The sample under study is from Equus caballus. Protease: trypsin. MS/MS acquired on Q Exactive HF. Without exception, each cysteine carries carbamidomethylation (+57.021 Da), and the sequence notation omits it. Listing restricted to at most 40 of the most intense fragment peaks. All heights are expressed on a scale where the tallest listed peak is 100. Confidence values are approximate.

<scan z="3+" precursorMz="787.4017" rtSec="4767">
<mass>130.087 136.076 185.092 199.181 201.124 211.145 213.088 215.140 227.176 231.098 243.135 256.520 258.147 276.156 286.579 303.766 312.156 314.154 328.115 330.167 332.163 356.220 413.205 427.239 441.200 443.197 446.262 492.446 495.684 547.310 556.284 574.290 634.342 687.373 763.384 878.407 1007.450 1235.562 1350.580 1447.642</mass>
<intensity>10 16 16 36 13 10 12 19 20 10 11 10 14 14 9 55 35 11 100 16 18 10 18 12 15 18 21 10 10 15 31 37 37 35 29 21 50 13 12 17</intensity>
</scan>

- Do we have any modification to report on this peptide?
  The answer is no.

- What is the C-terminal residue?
  That is lysine (K).

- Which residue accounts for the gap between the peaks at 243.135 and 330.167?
  The match is serine (S): gap 87.032, residue mass 87.032.

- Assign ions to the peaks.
  int. PDD 328.115 | y9 1007.450 | y6 634.342 | b5 574.290 | int. II-CO 199.181 | b3-H2O 312.156 | b6 687.373 | b5-H2O 556.284 | y7 763.384 | y4 446.262 | y8 878.407 | int. II 227.176 | a2 215.140 | int. LSM 332.163 | b4-H2O 443.197 | y13 1447.642 | int. PD-CO 185.092 | b3 330.167 | y5 547.310 | int. LPDD 441.200 | y2-H2O 258.147 | y2 276.156 | y11 1235.562 | int. LS 201.124 | int. PD 213.088 | y12 1350.580 | b2 243.135 | int. LSM-H2O 314.154 | y1-NH3 130.087 | int. LP 211.145

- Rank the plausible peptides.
  ELSMIILLPDDIEDESTGLEK
Estimated confidence: near certain

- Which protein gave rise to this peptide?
  Leukocyte elastase inhibitor (SERPINB1, P05619), residues 225 to 245 (shared; other genes: 1).

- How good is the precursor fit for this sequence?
  Taking 787.3978 as the calculated m/z, the error equals +4.9 ppm.

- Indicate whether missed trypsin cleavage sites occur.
  No missed cleavages.

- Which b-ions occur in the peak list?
  b2, b3, b5 and b6.